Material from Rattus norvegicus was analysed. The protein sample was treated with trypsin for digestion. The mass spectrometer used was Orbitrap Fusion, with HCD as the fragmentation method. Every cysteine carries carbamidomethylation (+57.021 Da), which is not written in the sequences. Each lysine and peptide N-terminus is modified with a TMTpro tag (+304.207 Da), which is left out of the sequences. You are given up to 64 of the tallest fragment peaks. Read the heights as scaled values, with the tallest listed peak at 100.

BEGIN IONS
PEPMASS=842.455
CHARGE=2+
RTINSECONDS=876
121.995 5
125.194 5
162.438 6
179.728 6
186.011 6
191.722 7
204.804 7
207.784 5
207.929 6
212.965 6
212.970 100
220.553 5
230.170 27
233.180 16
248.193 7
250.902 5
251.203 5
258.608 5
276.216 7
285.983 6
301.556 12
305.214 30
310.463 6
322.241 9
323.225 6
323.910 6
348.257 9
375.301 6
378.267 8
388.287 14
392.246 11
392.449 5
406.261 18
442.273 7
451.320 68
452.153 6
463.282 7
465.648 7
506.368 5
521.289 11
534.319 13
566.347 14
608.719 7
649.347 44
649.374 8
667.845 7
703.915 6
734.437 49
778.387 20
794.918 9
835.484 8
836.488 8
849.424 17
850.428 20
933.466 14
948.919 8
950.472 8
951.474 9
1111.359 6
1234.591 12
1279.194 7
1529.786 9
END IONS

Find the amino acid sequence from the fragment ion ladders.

A precursor at m/z 842.455 with charge 2+ means a neutral mass of 1682.895 Da.

y fragments, read from the C-terminus, starting with one water and one proton (19.018):
y1 451.320: +432.302 = K(+304.21)
y2 566.347: +115.027 = D
y4 734.437: +168.090 = a gap that may be A + P (this step gives no order)
y5 835.484: +101.047 = T
From: last y ion; to: whole peptide (MH+); difference: 848.42 = a gap, left open

Here is the b series, read from the N-terminus and starting from a proton (1.007):
b1 406.261: +405.254 = T with the terminal +304.21
b2 534.319: +128.058 = Q
b3 649.347: +115.028 = D
b4 778.387: +129.040 = E
b5 849.424: +71.037 = A
b6 950.472: +101.048 = T

What the steps support is TQDEAT<gap 168.090>DK; they leave the rest open.

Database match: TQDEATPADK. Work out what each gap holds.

168.090 Da is PA, whose residues add up to 168.090.
Whole peptide: calculated 1682.897 Da, measured 1682.895.

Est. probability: 0.99
Annotation: 305.21: intact tag, 378.27: a1, 406.26: b1, 451.32: y1, 534.32: b2, 566.35: y2, 649.35: b3, 734.44: y4, 778.39: b4, 835.48: y5, 836.49: y5 13C, 849.42: b5, 950.47: b6, 951.47: b6 13C